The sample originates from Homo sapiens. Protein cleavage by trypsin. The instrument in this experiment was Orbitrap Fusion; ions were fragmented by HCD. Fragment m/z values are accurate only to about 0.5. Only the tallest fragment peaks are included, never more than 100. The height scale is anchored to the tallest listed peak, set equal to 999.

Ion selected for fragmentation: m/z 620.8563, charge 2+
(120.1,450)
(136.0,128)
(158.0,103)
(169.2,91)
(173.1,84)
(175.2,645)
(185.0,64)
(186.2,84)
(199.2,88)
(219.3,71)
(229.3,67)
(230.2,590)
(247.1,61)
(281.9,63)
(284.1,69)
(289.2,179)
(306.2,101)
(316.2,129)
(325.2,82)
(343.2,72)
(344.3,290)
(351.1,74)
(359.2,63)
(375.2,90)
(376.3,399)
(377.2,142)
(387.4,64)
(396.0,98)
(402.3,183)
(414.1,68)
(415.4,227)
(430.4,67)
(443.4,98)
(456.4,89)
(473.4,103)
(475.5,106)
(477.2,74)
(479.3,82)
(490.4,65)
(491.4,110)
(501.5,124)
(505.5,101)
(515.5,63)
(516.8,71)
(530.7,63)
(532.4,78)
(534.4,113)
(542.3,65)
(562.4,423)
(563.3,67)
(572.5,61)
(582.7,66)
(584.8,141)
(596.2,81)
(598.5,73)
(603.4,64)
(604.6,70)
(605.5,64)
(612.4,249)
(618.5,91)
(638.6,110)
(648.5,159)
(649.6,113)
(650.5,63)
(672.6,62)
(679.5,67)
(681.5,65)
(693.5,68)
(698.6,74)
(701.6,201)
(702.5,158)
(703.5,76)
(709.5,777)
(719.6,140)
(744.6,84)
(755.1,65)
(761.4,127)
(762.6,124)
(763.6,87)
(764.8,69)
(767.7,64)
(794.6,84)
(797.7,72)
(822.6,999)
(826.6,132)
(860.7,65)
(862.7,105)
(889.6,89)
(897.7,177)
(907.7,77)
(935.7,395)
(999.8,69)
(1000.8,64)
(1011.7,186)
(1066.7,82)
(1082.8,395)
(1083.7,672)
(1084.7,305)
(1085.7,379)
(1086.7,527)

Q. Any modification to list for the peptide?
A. Yes, the peptide has a TMT 6/10/11-plex tag on the N-terminus.

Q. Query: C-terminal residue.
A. Arginine, written R.

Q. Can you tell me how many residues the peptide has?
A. 8 amino acid residues.

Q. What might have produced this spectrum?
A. (+229.16)-NAFFLLMR
Confidence in the match: 99%
Other possibilities: none found

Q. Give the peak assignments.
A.
immonium F	120.1
y1	175.2
y2-NH3	289.2
y2	306.2
a1	316.2
b1	344.3
a2	387.4
y3-NH3	402.3
y6++	414.1
b2	415.4
y4-NH3	515.5
y4	532.4
a3	534.4
b3	562.4
b3 isotope	563.3
y5	679.5
a4	681.5
b4	709.5
b5	822.6
y6	826.6
y7	897.7
a6	907.7
b6	935.7
b7	1066.7

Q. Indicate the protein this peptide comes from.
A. Choline transporter-like protein 2 (SLC44A2, Q8IWA5), residues 579 to 586.

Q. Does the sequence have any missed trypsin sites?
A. Zero missed sites.